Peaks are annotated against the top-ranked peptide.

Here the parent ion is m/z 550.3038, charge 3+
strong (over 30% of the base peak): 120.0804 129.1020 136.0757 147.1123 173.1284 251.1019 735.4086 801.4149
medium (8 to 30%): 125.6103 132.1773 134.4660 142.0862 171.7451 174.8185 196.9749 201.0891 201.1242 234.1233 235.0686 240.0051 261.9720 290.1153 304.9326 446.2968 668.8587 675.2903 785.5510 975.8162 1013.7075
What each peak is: 147.1123 [y1] | 446.2968 [y4] | 735.4086 [y7] | 801.4149 [b7] | 129.1020 [y1-H2O] | 290.1153 [int SAM] | 120.0804 [imm F]
What it could be:
* KVFAPEEISAMVLSK 90%
PTMs: none | Theoretical neutral mass: 1647.8906 Da | Explained intensity: 40% | Observed mass: 1647.890 Da

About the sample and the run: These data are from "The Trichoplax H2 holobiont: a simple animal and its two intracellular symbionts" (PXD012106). The sample is from Trichoplax sp. H2. Sample details: material: whole animals. Proteolysis: trypsin. Acquisition: HCD on Q Exactive.